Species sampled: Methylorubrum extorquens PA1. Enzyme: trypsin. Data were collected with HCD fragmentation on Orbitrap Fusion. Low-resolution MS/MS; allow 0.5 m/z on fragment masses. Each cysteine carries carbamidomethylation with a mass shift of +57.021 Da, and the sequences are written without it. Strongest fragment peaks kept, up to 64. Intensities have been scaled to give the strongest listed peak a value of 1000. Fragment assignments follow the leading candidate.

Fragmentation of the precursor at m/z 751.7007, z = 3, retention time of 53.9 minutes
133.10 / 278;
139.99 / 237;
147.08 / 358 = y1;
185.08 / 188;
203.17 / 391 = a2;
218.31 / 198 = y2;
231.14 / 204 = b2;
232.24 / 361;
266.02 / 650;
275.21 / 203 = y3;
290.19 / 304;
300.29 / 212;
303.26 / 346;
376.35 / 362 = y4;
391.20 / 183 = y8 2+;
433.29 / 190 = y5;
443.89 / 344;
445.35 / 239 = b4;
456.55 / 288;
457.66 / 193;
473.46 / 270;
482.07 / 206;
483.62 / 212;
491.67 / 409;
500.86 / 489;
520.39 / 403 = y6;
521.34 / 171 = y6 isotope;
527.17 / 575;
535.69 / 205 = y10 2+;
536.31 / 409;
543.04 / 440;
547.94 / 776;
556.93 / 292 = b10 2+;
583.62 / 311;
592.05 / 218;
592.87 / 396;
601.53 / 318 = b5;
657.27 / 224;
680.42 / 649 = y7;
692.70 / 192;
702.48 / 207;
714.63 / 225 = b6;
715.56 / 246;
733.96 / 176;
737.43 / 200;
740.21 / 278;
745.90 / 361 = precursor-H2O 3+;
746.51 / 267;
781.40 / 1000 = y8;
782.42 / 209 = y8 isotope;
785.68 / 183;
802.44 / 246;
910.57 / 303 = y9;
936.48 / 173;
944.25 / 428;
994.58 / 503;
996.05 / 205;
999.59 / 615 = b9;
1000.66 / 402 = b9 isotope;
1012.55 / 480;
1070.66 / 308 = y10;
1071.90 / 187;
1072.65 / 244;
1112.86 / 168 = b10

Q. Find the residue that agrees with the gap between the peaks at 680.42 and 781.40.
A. With a residue mass of 101.05, threonine (T) matches the gap of 100.98.

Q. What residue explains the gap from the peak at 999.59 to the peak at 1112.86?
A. The difference is 113.27, which corresponds to leucine or isoleucine (L/I), residue mass 113.08.

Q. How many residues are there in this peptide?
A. Peptide length = 21 residues.

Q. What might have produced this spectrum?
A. TETIRIPTSIACETCSGTGAK
Conf.: 0.99

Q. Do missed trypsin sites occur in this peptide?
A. Yes; the enzyme missed 1, after R5.

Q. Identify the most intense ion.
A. m/z 781.40, ion y8, the last 8 residues (TCSGTGAK), charge 1+.

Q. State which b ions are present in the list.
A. b2, b4, b5, b6, b9 and b10.